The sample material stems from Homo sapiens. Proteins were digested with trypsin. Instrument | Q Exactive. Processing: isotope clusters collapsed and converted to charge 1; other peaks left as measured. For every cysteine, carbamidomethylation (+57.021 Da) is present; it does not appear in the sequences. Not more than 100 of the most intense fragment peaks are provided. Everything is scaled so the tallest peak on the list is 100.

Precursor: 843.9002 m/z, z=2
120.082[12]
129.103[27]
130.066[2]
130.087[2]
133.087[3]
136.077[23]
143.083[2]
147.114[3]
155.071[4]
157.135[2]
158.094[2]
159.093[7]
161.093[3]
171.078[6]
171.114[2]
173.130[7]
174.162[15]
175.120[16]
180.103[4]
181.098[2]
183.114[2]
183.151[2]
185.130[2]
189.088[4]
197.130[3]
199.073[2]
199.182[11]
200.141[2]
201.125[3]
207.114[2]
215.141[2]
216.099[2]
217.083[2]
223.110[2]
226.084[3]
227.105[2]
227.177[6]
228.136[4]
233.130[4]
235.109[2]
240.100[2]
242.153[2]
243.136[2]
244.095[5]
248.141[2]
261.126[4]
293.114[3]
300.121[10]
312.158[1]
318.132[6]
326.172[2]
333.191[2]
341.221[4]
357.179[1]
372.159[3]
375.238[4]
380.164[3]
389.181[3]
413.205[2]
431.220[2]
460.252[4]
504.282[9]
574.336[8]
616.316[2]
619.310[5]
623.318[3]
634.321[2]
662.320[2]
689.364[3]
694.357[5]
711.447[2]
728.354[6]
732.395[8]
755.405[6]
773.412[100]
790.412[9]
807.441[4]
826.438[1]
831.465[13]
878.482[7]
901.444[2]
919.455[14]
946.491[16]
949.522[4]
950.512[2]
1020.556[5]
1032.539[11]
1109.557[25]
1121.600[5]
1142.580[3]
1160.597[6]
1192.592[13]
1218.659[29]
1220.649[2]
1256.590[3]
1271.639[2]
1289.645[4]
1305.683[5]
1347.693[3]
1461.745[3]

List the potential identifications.
TSELM(ox)YDVLDESLR
How sure: 99%

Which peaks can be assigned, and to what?
1109.557 = y9 | 136.077 = imm Y | 946.491 = y8 | 175.120 = y1 | 831.465 = y7 | 1192.592 = y10-CH4SO | 300.121 = b3-H2O | 504.282 = y4 | 732.395 = y6 | 171.078 = b2-H2O | 318.132 = b3 | 619.310 = y5 | 1305.683 = y11-CH4SO | 375.238 = y3 | 189.088 = b2 | 1256.590 = y10 | 161.093 = a2 | 158.094 = y1-NH3 | 431.220 = b4 | 413.205 = b4-H2O

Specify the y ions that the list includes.
y1, y3, y4, y5, y6, y7, y8, y9 and y10.

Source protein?
AP-4 complex subunit epsilon-1 (AP4E1, Q9UPM8), residues 291 to 304.

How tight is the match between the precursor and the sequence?
Error in ppm: +2.4 (calculated m/z 843.8982).

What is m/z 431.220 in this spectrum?
Assignment for m/z 431.220: b4, i.e. the first 4 residues (TSEL), charge 1+.